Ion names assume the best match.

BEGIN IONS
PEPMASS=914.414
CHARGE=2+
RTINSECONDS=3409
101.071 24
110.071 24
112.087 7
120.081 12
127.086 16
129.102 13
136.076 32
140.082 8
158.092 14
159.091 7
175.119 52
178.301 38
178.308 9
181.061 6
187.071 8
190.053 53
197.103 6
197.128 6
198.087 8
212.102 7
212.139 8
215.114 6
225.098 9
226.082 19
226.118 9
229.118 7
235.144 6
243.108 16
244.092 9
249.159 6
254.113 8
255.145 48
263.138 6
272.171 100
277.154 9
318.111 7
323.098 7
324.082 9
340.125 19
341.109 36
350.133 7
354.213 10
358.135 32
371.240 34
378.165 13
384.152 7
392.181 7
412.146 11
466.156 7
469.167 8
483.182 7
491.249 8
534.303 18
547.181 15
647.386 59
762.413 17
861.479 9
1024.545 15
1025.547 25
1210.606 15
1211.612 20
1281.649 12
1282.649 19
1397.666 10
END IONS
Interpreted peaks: 272.171 [y2]; 647.386 [y5]; 190.053 [b1]; 175.119 [y1]; 255.145 [y2-NH3]; 371.240 [y3]; 358.135 [int QND]; 136.076 [imm(Y)]; 101.071 [imm(Q)]; 1211.612 [y10 isotope]; 534.303 [y4]; 762.413 [y6]; 243.108 [int QN]; 547.181 [b4]; 1210.606 [y10]; 1024.545 [y8]; 158.092 [y1-NH3]; 378.165 [int YVD]; 1281.649 [y11]; 354.213 [y3-NH3]; 861.479 [y7]; 277.154 [int LY]; 244.092 [int DAG]; 491.249 [int YVDL]; 254.113 [b2-CH4SO]; 187.071 [int DA]; 392.181 [int EYV]; 350.133 [int GEY]; 229.118 [int DL]; 483.182 [b4-CH4SO]; 112.087 [imm(R-NH3)]; 318.111 [b2]; 249.159 [int LY-CO]; 235.144 [int YV-CO]; 197.128 [int VP]; 215.114 [int QN-CO]; 263.138 [int YV]
Possible peptides:
1) [Acetyl]-M[Oxidation]QNDAGEYVDLYVPR (confidence 99%)
Elemental formula: C79H118N20O28S
Explained intensity: 67%
Backbone bonds with an ion: 12 of 14
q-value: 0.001
Neutral mass: 1826.813 Da
Stretches of unproven order: N3-D4, G6-E7

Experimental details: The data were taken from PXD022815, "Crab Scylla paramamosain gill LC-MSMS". Taxon: Scylla paramamosain. Protein cleavage by trypsin. Tandem mass spectra were obtained on Orbitrap Fusion Lumos by means of HCD fragmentation.